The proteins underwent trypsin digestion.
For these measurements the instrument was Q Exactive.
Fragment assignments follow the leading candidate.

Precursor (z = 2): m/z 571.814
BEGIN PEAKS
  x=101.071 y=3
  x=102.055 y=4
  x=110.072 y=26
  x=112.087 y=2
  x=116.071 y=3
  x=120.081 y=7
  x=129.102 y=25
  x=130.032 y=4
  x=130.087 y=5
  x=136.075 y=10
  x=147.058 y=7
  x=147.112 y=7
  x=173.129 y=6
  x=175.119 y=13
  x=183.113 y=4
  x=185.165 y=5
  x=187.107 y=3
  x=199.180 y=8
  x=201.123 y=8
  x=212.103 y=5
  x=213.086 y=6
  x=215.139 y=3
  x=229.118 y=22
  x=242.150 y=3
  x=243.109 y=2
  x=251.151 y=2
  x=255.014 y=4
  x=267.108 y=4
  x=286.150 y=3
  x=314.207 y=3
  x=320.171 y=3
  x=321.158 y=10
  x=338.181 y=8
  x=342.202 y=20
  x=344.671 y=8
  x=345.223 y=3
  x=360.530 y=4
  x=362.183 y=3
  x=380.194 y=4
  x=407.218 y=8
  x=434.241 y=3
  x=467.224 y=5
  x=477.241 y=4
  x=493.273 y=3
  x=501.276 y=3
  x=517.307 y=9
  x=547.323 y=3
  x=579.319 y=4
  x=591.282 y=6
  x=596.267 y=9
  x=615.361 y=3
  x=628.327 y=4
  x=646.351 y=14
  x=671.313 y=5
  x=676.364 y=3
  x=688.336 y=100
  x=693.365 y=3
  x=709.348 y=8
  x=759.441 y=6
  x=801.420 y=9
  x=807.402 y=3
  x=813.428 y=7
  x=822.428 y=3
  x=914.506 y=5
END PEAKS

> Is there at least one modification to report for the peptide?
No modifications to list.

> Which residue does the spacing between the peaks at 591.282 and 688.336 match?
Observed 97.054, residue mass 97.053, matched to proline (P).

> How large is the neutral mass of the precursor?
The m/z less the proton mass (1.00728), all multiplied by 2, is 1141.613 Da.

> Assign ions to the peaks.
112.087 imm. R-NH3 | 175.119 y1 | 201.123 a2 | 212.103 int PN | 229.118 b2 | 314.207 a3 | 342.202 b3 | 344.671 y7++ | 477.241 y5 | 591.282 y6 | 671.313 y7-NH3 | 688.336 y7 | 801.420 y8 | 914.506 y9

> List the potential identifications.
LDIIPNSGGTR - 99%